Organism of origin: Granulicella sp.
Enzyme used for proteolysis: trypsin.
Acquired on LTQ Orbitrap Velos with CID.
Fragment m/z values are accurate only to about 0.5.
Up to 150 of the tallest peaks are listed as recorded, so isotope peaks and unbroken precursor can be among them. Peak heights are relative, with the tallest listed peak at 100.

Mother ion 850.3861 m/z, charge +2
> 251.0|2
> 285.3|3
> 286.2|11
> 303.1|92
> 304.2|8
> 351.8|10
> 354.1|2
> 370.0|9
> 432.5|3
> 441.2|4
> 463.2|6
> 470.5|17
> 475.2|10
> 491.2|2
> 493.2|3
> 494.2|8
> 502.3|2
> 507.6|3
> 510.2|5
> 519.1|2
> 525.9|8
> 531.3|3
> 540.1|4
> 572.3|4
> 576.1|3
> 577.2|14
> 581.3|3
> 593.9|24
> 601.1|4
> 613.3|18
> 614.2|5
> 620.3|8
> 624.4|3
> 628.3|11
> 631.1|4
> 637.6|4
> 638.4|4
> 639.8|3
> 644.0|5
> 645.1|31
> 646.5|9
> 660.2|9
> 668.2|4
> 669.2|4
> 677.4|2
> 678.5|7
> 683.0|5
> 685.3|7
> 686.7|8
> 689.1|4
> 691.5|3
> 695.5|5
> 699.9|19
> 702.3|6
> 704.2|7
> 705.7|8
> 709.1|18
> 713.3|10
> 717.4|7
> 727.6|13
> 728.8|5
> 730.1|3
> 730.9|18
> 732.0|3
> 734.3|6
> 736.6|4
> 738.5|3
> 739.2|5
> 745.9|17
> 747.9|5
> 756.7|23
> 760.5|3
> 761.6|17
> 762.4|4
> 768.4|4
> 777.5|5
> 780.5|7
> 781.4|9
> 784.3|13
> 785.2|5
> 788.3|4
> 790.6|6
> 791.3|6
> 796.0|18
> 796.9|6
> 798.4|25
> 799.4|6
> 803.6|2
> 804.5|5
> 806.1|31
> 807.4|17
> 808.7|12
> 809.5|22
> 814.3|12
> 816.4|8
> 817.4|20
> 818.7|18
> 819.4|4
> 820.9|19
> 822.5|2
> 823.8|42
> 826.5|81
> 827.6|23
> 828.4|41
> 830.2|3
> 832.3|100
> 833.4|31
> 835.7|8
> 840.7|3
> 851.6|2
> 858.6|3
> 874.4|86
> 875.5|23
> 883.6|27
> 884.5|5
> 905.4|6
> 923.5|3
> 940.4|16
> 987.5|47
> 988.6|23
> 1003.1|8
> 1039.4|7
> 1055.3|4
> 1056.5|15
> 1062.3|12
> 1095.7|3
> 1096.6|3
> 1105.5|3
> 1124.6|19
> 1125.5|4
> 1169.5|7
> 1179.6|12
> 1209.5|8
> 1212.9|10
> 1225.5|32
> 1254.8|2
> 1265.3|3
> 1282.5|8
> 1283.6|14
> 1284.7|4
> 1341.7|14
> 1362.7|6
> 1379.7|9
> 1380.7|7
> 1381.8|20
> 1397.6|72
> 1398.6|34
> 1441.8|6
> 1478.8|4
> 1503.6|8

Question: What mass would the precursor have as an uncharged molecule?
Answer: A neutral mass of 1698.758 Da follows from (m/z − 1.00728) × 2.

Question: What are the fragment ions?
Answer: 286.2 is b3-NH3 or y2-NH3; 303.1 is y2 or b3; 475.2 is b5; 531.3 is y4; 613.3 is y11^2; 628.3 is y5-NH3; 645.1 is y5; 685.3 is a7; 713.3 is b7; 756.7 is y14^2; 760.5 is y6; 817.4 is y7; 826.5 is b8; 827.6 is b8 13C; 874.4 is y8; 875.5 is y8 13C; 883.6 is b9; 884.5 is b9 13C; 940.4 is b10; 987.5 is y9; 988.6 is y9 13C; 1124.6 is y10; 1125.5 is y10 13C; 1169.5 is b12; 1225.5 is y11; 1282.5 is b13; 1379.7 is b14-H2O or y13-H2O; 1397.6 is y13 or b14

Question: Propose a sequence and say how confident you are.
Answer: STNGDTHLGGDNLDQR
Confidence in the match: near certain
Other contenders: -

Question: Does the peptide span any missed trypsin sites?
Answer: No, none.

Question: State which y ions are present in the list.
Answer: y4, y5, y6, y7, y8, y9, y10, y11 and y14.

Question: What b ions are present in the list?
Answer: b5, b7, b8, b9, b10, b12 and b13.